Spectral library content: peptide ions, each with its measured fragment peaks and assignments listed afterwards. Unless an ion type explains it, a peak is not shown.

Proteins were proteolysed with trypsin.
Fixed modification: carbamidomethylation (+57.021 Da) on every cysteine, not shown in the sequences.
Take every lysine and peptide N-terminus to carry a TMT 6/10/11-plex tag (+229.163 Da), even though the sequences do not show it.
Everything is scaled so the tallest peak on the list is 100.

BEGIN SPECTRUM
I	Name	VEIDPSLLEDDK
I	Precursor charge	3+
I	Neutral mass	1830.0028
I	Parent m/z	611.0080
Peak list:
183.112 [6] <internal SL-H2O>
201.123 [4] <internal SL>
215.139 [8] <internal EI-CO>
230.170 [77] <tag ion>
243.134 [8] <internal EI>
246.155 [5] <y2^2+>
301.242 [5] <a1>
329.238 [13] <b1>
376.275 [85] <y1>
430.286 [6] <a2>
458.280 [34] <b2>
491.302 [34] <y2>
543.369 [5] <a3>
571.363 [20] <b3>
588.318 [4] <y3-H2O>
606.328 [43] <y3>
686.391 [100] <b4>
717.359 [11] <y4-H2O>
735.370 [32] <y4>
842.480 [10] <a6>
848.452 [13] <y5>
852.465 [46] <b6-H2O>
870.476 [32] <b6>
955.560 [4] <a7>
983.560 [9] <b7>
END SPECTRUM
ID confidence: almost certain

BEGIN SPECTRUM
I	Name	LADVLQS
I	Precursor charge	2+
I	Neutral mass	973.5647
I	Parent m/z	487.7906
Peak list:
216.097 [14] <y2-H2O>
217.082 [8] <y2-NH3>
230.170 [11] <tag ion>
234.108 [2] <y2>
315.259 [3] <a1>
343.253 [5] <b1>
414.290 [5] <b2>
529.317 [100] <b3>
600.391 [5] <a4>
628.385 [40] <b4>
713.475 [2] <a5>
741.469 [6] <b5>
END SPECTRUM
ID confidence: highly likely

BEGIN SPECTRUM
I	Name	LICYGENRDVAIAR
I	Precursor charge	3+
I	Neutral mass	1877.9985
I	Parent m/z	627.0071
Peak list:
112.087 [11] <imm. R-NH3>
133.043 [38] <imm. C(cam)>
136.076 [58] <imm. Y>
158.092 [22] <y1-NH3>
175.119 [78] <y1>
229.129 [15] <y2-NH3>
230.170 [100] <tag ion>
246.156 [14] <y2>
315.259 [21] <a1>
343.254 [35] <b1>
430.277 [21] <y4>
456.338 [32] <b2>
457.761 [21] <y8^2+>
458.263 [22] <y8^2+ isotope>
529.346 [37] <y5>
616.369 [27] <b3>
644.371 [18] <y6>
675.835 [17] <b9^2+>
725.375 [10] <b10^2+>
760.889 [25] <b11^2+>
761.390 [43] <b11^2+ isotope>
779.432 [8] <b4>
836.451 [11] <b5>
965.497 [10] <b6>
END SPECTRUM
ID confidence: almost certain

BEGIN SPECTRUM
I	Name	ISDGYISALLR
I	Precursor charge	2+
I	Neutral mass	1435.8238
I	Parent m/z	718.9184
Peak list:
112.087 [4] <imm. R-NH3>
136.075 [15] <imm. Y>
157.108 [3] <y1-H2O>
158.092 [11] <y1-NH3>
175.119 [58] <y1>
230.170 [100] <tag ion>
271.176 [12] <y2-NH3>
272.160 [6] <internal ISA>
288.202 [6] <y2>
315.258 [28] <a1>
343.253 [24] <b1>
384.260 [5] <y3-NH3>
401.286 [4] <y3>
423.150 [3] <internal SDGY>
430.284 [7] <b2>
472.323 [4] <y4>
545.312 [41] <b3>
559.355 [7] <y5>
602.333 [17] <b4>
672.437 [4] <y6>
709.913 [7] <precursor-H2O^2+>
737.400 [12] <a5>
765.396 [49] <b5>
835.499 [3] <y7>
850.485 [3] <a6>
878.480 [12] <b6>
892.522 [67] <y8>
947.500 [9] <b7-H2O>
965.510 [13] <b7>
1007.547 [5] <y9>
1018.537 [10] <b8-H2O>
1036.548 [17] <b8>
1094.581 [26] <y10>
1149.631 [10] <b9>
END SPECTRUM
ID confidence: almost certain

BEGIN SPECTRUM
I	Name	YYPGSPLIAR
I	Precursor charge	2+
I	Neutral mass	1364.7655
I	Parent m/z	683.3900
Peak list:
112.087 [4] <imm. R-NH3>
136.076 [7] <imm. Y>
158.092 [11] <y1-NH3>
175.119 [43] <y1>
183.149 [8] <internal PL-CO>
211.144 [13] <internal PL>
224.103 [4] <internal PGS-H2O>
229.129 [8] <y2-NH3>
230.170 [100] <tag ion>
242.114 [7] <internal PGS>
246.156 [6] <y2>
298.176 [4] <internal SPL>
324.228 [8] <internal PLI>
342.214 [4] <y3-NH3>
359.240 [3] <y3>
365.238 [33] <a1>
393.233 [66] <b1>
452.250 [9] <internal PGSPL>
528.302 [21] <a2>
552.350 [7] <y5-NH3>
556.297 [42] <b2>
565.336 [6] <internal PGSPLI>
569.377 [11] <y5>
710.370 [10] <b4>
713.432 [8] <y7>
769.408 [7] <a5>
779.392 [16] <b5-H2O>
793.458 [6] <y8-NH3>
797.402 [31] <b5>
810.483 [59] <y8>
956.516 [3] <y9-NH3>
973.545 [24] <y9>
979.543 [6] <a7>
1007.539 [17] <b7>
END SPECTRUM
ID confidence: almost certain